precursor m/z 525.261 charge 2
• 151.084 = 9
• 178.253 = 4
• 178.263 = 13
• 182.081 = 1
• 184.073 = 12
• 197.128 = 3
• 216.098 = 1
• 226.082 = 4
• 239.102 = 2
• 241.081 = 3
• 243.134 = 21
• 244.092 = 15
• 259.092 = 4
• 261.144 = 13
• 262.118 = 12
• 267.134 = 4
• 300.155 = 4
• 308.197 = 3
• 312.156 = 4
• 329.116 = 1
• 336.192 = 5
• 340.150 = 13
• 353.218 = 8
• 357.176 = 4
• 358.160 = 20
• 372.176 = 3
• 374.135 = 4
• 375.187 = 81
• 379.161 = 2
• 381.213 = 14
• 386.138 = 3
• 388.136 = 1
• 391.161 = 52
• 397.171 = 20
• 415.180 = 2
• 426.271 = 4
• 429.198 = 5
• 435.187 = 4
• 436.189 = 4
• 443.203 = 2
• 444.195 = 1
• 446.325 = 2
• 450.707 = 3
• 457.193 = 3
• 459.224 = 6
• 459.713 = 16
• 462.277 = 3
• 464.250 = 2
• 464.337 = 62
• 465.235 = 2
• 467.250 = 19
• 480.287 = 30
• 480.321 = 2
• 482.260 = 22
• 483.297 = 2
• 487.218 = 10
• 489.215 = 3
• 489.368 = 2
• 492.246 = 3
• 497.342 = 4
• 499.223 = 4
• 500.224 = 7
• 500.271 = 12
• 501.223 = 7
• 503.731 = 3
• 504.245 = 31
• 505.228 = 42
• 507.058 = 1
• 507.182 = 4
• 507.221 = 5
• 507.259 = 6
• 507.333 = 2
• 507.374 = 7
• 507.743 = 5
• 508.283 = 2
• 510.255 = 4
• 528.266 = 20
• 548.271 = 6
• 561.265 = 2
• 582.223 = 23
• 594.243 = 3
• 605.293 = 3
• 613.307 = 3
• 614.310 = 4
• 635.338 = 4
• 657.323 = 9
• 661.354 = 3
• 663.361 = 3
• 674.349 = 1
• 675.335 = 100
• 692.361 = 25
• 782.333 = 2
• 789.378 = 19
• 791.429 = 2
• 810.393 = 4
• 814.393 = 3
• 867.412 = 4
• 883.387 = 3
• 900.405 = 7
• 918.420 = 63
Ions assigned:
- 675.335: b6
- 375.187: y3
- 918.420: b8
- 391.161: int FNE
- 505.228: y4-NH3
- 504.245: y4-H2O
- 692.361: y6
- 243.134: y2-H2O
- 397.171: b4-H2O
- 528.266: b5
- 358.160: b3
- 789.378: b7
- 244.092: int NE
- 261.144: y2
- 340.150: b3-H2O
- 500.271: a5
- 262.118: int FN
- 657.323: b6-H2O
- 900.405: b8-H2O
- 259.092: b2
- 510.255: b5-H2O
- 226.082: int NE-H2O
- 635.338: y5
- 357.176: y3-H2O
- 241.081: b2-H2O
- 791.429: y7
- 415.180: b4
- 216.098: int NE-CO
- 674.349: y6-H2O
Leading candidate: EEVGLFNEL (confidence 0.99)
PTMs: none
Elemental formula: C47H72N10O17
Calculated monoisotopic mass: 1048.5077 Da
Cleavages seen: 7 of 8
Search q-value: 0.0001
Observed mass: 1048.507 Da
Residues whose order the peaks leave open: none
Probable second peptide in the scan: SFAEIIM[Oxidation]GY/2 at m/z 523.75, with y1 182.081, y2 239.102, y3 386.138, b4 435.187, y4 499.223, b5 548.271, b6 661.354

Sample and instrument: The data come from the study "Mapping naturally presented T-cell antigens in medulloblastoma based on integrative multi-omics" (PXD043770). Sample: Homo sapiens. Sample conditions: material: brain tumor tissue; clinical group: medulloblastoma; extract: HLA class I immunoprecipitation (W6/32). Undigested sample; no protease applied. Spectra were acquired by CID fragmentation; the instrument was Orbitrap Fusion Lumos.